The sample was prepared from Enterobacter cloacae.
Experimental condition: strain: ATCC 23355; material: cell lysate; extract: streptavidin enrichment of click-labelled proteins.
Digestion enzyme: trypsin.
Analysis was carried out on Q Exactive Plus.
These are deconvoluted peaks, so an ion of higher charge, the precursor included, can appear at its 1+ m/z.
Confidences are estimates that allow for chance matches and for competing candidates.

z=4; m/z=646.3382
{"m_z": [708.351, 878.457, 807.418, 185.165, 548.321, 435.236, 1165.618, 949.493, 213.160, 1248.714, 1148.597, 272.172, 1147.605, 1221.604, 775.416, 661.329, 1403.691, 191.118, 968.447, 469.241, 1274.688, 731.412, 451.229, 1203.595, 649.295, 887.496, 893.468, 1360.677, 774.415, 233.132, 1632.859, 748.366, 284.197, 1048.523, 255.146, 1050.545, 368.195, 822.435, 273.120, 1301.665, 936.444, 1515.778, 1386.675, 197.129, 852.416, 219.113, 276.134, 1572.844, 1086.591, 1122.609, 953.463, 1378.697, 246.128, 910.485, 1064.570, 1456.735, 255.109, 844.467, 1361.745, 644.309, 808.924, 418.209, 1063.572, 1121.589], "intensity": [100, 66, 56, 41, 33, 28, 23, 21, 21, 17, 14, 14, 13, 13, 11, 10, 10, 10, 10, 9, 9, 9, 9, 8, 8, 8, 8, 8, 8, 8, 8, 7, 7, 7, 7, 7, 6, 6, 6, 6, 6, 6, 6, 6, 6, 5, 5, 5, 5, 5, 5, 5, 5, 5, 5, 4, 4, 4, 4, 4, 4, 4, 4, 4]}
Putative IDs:
1. VIALC[Carbamidomethyl]HQAK[Carbamyl]TPVGNTAAVC[Carbamidomethyl]IYPR [90%]
Modified residues: carbamidomethylation on C5, carbamylation on K9 and carbamidomethylation on C19 | Calculated mass: 2581.3257 Da | Bond coverage: 15 of 22 | Measured neutral mass: 2581.324 Da | Stretches of unproven order: V1-I2, L4-Q7, P11-V12, G13-N14, P22-R23
Labelled peaks:
| m/z | ion |
|---|---|
| 185.165 | a2 |
| 197.129 | int. PV |
| 213.160 | b2 |
| 255.109 | int. GNT-H2O |
| 255.146 | y2-NH3 |
| 272.172 | y2 |
| 273.120 | int. GNT |
| 284.197 | b3 |
| 368.195 | int. PVGN |
| 418.209 | y3-NH3 |
| 435.236 | y3 |
| 469.241 | int. PVGNT |
| 548.321 | y4 |
| 708.351 | y5 |
| 807.418 | y6 |
| 808.924 | b15-NH3++ |
| 822.435 | b7 |
| 878.457 | y7 |
| 893.468 | b8 |
| 949.493 | y8 |
| 1050.545 | y9 |
| 1064.570 | b9 |
| 1147.605 | b10-H2O |
| 1148.597 | b10-NH3 |
| 1165.618 | b10 |
| 1203.595 | y11-H2O |
| 1221.604 | y11 |
| 1361.745 | b12 |
| 1515.778 | b14-NH3 |